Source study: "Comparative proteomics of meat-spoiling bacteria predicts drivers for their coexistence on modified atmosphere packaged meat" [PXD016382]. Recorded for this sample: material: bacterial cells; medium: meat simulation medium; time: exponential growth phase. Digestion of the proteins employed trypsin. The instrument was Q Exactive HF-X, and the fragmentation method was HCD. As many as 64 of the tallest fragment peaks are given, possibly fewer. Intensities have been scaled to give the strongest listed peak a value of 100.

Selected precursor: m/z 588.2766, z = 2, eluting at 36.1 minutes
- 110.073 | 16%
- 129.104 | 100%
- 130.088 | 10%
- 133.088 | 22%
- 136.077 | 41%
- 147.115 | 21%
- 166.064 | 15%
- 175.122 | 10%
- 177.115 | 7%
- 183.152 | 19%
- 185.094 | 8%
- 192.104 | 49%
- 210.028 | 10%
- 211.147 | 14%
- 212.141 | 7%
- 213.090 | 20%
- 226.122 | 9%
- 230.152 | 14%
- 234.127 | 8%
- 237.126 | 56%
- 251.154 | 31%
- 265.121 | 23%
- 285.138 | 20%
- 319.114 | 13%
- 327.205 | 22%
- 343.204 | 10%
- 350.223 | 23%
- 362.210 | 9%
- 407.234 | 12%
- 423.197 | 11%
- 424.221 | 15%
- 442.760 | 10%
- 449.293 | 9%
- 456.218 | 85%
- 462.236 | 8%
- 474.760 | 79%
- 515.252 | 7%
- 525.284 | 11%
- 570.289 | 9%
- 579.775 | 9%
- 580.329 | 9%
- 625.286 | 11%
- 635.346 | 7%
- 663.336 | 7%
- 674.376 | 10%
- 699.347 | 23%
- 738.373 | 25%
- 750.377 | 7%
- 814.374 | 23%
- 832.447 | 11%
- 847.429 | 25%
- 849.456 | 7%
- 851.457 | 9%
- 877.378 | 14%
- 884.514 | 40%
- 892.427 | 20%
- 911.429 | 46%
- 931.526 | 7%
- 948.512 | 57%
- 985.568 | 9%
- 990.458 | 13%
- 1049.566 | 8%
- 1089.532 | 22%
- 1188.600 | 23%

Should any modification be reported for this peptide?
Yep: oxidation on M7.

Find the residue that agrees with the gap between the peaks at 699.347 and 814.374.
Peak-to-peak difference 115.027; matches aspartate (D), residue mass 115.027.

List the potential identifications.
YTPDYIM[+15.9949]EK
Est. probability: 99%
Lower-ranked matches: none found

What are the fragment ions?
147.115 (y1); 423.197 (y3); 699.347 (y5); 814.374 (y6); 911.429 (y7); 456.218 (y7++); 265.121 (b2); 129.104 (y1-H2O); 130.088 (y1-NH3); 635.346 (y5-CH4SO); 750.377 (y6-CH4SO); 847.429 (y7-CH4SO); 424.221 (y7-CH4SO++); 237.126 (a2); 136.077 (Imm-Y)